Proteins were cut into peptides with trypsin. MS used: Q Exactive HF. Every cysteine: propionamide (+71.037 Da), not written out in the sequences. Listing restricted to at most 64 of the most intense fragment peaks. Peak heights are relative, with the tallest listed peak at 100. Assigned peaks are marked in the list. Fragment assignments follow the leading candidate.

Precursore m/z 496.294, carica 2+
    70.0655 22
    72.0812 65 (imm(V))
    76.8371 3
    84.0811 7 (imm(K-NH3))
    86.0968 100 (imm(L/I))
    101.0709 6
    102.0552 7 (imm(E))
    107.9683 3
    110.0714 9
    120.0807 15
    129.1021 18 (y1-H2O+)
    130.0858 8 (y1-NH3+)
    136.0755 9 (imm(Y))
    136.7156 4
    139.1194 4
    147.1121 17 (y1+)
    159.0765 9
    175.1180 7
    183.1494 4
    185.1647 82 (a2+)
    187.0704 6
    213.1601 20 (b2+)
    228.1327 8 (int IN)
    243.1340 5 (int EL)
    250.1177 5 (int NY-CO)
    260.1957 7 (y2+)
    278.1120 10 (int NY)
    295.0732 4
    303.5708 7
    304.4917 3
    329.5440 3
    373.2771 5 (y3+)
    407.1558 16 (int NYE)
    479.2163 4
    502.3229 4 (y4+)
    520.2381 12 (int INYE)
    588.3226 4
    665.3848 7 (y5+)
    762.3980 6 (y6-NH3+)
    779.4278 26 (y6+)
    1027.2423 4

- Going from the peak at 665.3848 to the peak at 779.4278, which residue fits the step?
  They sit 114.0430 apart, and that matches asparagine (N) (residue mass 114.0429).

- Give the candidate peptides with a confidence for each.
  * VINYELIK (almost certain)

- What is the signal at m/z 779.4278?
  m/z 779.4278 is assigned as y6+, that is, the last 6 residues (NYELIK), charge 1+.

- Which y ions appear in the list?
  y1, y2, y3, y4, y5 and y6.

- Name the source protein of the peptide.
  long-chain-fatty-acid--CoA ligase (SLC27A2, F1MQP2), residues 338 to 345.

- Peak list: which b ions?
  b2.